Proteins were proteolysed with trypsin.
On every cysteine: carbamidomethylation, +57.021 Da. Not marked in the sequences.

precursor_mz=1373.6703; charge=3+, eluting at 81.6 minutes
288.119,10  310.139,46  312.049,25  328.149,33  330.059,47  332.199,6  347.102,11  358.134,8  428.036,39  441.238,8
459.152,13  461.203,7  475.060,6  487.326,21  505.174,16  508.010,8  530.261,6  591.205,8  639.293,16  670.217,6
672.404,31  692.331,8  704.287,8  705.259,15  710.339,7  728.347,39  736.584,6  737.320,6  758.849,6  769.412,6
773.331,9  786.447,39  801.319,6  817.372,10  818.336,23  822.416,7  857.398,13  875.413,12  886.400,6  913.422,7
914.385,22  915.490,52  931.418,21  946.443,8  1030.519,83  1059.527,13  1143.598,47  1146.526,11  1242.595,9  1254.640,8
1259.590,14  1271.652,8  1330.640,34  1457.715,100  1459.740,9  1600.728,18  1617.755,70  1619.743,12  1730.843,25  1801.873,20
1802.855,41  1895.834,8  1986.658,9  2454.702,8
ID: NDQM(+15.99)AELLSGALAPETLSEAFIAICGEQLDENGQNLIK (0.99)
Mods: oxidation on M4
Elemental formula: C175H284N46O64S2
Precursor mass error: +1.6 ppm
Cleavages seen: 19 of 37
Neutral mass: 4117.989 Da
Assignments:
m/z 288.119: int(SEA)
m/z 310.139: int(PET-H2O)
m/z 328.149: int(PET)
m/z 332.199: int(AFI)
m/z 347.102: int(CGE)
m/z 358.134: b3
m/z 461.203: int(M(+15.99)AEL)
m/z 487.326: y4
m/z 505.174: b4
m/z 672.404: y6
m/z 692.331: y12-NH3 2+
m/z 705.259: b6
m/z 769.412: y7-NH3
m/z 786.447: y7
m/z 801.319: b7-NH3
m/z 818.336: b7
m/z 857.398: y15-NH3 2+
m/z 913.422: b8-H2O
m/z 914.385: b8-NH3
m/z 915.490: y8
m/z 931.418: b8
m/z 1030.519: y9
m/z 1143.598: y10
m/z 1146.526: b11
m/z 1254.640: y11-NH3
m/z 1259.590: b12
m/z 1271.652: y11
m/z 1330.640: b13
m/z 1457.715: y13
m/z 1600.728: y14-NH3
m/z 1617.755: y14
m/z 1730.843: y15
m/z 1801.873: y16